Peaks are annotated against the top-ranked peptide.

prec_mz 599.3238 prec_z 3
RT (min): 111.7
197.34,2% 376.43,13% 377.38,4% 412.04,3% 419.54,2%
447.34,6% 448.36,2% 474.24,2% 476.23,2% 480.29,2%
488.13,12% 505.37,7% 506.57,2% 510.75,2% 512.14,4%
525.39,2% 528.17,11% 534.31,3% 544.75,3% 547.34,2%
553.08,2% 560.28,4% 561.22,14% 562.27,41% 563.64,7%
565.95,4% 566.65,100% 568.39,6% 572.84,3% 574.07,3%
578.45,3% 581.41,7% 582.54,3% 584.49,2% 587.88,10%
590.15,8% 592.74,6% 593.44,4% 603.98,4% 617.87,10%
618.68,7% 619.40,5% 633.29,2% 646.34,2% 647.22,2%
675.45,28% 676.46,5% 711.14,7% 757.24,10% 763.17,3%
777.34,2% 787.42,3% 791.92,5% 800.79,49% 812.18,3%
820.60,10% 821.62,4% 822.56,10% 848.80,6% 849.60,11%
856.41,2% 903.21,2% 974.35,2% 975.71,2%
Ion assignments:
- y1, 376.43
- y1 13C, 377.38
- b4, 447.34
- b4 13C, 448.36
- b8 2+, 488.13
- y2, 505.37
- y2 13C, 506.57
- y11-H2O 3+, 528.17
- b5, 560.28
- b9 2+, 561.22
- y3 or y7 2+, 562.27
- y12 3+, 566.65
- b10 2+, 617.87
- b11 2+, 646.34
- y4, 675.45
- y4 13C, 676.46
- b12 2+, 711.14
- y10 2+, 757.24
- y11 2+, 800.79
- y5, 822.56
Leading candidate: VPSYLNYHFLGEK[TMT6plex]
Confidence: secure
Mods: a TMT 6/10/11-plex tag on K13
Calculated monoisotopic mass: 1794.9508 Da
Mass error: -0.7 ppm
Explained intensity: 66%
Backbone bonds with an ion: 10 of 12
Source protein: Frizzled-1 (Fzd1, O70421)
Protein's organism: Mus musculus
Order not shown by the fragments: N6-H8

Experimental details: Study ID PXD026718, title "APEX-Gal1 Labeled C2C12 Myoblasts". The sample was obtained from Mus musculus. enzyme=trypsin. MS/MS on Orbitrap Fusion, fragmentation by CID. Expect fragment mass errors of up to 0.5 m/z.